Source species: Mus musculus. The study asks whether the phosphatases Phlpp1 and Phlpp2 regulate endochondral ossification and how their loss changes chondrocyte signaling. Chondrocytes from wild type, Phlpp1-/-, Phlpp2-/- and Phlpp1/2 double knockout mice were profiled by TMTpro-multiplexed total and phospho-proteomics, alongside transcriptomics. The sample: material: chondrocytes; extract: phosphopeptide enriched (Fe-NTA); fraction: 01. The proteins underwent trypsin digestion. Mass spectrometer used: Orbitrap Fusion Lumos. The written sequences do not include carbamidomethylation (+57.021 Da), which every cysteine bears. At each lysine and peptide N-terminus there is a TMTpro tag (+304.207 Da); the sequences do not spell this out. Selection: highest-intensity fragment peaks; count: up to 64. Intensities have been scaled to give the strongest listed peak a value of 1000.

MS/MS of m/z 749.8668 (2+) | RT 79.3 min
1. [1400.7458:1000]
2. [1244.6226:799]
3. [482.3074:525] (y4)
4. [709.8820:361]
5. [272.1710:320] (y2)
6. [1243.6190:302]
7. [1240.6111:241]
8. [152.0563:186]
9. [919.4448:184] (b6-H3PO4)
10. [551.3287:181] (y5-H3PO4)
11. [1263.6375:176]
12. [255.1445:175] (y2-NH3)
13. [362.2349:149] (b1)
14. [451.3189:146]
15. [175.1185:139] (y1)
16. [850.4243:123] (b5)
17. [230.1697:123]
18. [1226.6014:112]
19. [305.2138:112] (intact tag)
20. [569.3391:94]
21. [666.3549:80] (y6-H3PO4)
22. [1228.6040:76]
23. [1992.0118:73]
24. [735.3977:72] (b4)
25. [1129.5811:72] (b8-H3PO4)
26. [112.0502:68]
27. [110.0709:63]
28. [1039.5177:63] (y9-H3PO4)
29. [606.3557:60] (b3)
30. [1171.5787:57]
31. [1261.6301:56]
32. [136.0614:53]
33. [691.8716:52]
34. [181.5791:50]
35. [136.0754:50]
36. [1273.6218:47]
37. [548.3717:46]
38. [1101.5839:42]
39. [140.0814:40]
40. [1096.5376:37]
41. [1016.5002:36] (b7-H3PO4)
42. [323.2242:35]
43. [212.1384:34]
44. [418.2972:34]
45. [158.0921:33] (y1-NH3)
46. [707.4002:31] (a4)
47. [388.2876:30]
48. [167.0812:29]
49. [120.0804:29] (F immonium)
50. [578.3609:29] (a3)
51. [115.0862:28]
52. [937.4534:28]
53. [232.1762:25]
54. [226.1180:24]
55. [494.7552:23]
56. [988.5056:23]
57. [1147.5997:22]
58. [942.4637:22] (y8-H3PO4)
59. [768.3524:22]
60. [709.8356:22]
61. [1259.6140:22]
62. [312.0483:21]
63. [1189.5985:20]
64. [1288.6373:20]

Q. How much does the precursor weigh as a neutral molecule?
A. Subtract 1.00728 from the m/z and multiply the result by 2: 1497.719 Da.

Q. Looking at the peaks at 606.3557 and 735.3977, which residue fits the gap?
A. The gap comes to 129.0420. The residue that fits is glutamate (E), residue mass 129.0426.

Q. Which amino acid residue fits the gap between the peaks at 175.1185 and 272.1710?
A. The peaks are 97.0525 apart, matching proline (P) with residue mass 97.0528.

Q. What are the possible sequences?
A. GPFEDS(+79.97)PLPR
Certainty: very strong

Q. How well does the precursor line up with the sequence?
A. A theoretical m/z of 749.8668 puts the error at +0.1 ppm.